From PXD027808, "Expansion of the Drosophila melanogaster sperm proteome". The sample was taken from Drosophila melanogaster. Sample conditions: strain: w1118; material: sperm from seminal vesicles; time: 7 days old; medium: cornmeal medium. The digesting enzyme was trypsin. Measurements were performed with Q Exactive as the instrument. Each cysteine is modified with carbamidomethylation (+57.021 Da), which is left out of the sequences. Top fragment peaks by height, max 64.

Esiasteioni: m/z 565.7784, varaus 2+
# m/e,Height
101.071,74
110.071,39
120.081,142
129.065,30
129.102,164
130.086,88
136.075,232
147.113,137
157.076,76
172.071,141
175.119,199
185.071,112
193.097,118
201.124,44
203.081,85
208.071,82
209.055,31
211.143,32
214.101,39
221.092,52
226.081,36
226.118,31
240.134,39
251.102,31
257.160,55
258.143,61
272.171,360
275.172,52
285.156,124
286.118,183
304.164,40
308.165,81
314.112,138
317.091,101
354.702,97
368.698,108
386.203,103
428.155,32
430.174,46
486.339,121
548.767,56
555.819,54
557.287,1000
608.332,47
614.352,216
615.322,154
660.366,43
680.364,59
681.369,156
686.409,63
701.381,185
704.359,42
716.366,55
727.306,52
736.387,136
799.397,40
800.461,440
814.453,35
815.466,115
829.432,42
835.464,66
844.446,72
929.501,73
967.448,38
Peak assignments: y1 (147.11), y2 (275.17), y5 (614.35), y6 (701.38), y7 (814.45), b2 (317.09), b3 (430.17), y1-H2O (129.10), y1-NH3 (130.09), y2-H2O (257.16), y2-NH3 (258.14), y3-H2O (386.20), imm Q (101.07)
Top hit: [Acetyl]-CNLSPIEQK
ID confidence: 40%
Other candidates: none found
Precursor neutral mass: 1129.542 Da